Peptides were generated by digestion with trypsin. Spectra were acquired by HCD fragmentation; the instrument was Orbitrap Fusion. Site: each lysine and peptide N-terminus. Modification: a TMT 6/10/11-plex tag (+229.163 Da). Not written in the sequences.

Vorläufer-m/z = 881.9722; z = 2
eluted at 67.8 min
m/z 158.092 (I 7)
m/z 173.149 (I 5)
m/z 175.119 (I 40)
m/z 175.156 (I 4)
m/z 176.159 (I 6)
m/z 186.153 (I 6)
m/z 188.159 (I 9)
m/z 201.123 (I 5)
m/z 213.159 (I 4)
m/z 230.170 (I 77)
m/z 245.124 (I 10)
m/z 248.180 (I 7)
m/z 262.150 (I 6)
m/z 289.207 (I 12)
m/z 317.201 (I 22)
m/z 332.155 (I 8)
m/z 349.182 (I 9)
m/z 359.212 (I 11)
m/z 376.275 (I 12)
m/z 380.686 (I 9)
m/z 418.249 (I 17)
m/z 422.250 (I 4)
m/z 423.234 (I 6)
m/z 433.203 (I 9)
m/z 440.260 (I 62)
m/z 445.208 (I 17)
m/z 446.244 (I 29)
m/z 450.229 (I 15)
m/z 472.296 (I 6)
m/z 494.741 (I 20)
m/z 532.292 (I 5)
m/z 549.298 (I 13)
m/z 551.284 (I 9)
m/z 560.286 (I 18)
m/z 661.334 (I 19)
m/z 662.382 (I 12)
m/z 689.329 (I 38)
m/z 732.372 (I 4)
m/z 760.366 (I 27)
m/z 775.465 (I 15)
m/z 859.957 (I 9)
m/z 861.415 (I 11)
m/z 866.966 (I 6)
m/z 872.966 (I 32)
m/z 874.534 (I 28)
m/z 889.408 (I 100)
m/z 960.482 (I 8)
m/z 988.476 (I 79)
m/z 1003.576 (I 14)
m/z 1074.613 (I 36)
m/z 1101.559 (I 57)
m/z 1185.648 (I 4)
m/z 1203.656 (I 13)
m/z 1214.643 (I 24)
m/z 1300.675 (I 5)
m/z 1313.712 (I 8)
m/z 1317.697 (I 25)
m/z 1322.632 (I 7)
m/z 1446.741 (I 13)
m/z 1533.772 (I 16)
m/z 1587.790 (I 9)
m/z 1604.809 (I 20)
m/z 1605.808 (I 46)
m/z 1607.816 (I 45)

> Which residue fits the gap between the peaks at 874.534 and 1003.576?
Subtraction gives 129.042, which matches the residue mass of glutamate (E) (129.043).

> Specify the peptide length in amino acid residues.
The peptide has 14 residues.

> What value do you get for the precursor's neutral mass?
Multiplying (m/z − 1.00728) by 2 gives a neutral mass of 1761.930 Da.

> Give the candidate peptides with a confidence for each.
SENEAEVLLVTSSR
Confidence: 99%

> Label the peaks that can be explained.
ion	m/z
y1-NH3	158.092
y1	175.119
internal VT	201.123
internal VL	213.159
cleaved tag	230.170
y2-NH3	245.124
y2	262.150
a1	289.207
b1	317.201
y3-NH3	332.155
y3	349.182
a2	418.249
y4-NH3	433.203
b2	446.244
y4	450.229
a3	532.292
y5	549.298
b3	560.286
a4	661.334
y6	662.382
b4	689.329
a5	732.372
b5	760.366
y7	775.465
a6	861.415
p-H2O++	872.966
y8	874.534
b6	889.408
a7	960.482
b7	988.476
y9	1003.576
y10	1074.613
b8	1101.559
y11-H2O	1185.648
y11	1203.656
b9	1214.643
y12-NH3	1300.675
b10	1313.712
y12	1317.697
y13	1446.741